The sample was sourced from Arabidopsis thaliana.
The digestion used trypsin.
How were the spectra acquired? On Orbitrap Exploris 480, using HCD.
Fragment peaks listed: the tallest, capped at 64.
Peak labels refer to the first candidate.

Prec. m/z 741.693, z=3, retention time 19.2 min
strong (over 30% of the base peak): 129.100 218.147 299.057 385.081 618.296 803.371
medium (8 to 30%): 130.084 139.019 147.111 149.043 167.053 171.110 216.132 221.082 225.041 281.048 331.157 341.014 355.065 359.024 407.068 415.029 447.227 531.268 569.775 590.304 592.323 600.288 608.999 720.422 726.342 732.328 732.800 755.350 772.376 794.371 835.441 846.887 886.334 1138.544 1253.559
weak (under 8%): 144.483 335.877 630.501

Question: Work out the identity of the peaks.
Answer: [(129.100, "y1-H2O"), (803.371, "y16²⁺"), (618.296, "b6"), (218.147, "y2"), (147.111, "y1"), (846.887, "y17²⁺"), (772.376, "b8"), (130.084, "y1-NH3"), (755.350, "b8-NH3"), (600.288, "b6-H2O"), (720.422, "y7"), (726.342, "y14²⁺"), (569.775, "y11²⁺"), (531.268, "b5"), (592.323, "y6"), (794.371, "y16-H2O²⁺"), (1138.544, "y11"), (1253.559, "y12"), (171.110, "int VA"), (835.441, "y8"), (331.157, "b3"), (590.304, "a6"), (216.132, "b2")]

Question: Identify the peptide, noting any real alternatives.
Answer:
  KSDSLSPGPTDSDTDKSSTVAK (confidence 0.99)

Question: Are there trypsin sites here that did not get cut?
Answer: 2, on the C-terminal side of K1 and K16.

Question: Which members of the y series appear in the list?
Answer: y1, y2, y6, y7, y8, y11, y12, y14, y16 and y17.

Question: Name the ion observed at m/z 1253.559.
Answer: The ion y12 gives the peak at m/z 1253.559; it corresponds to the last 12 residues (DSDTDKSSTVAK), charge 1+.

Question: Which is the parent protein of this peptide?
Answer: Protein TIC 62, chloroplastic (TIC62, Q8H0U5), residues 469 to 490 (other genes whose proteins hold it: 4).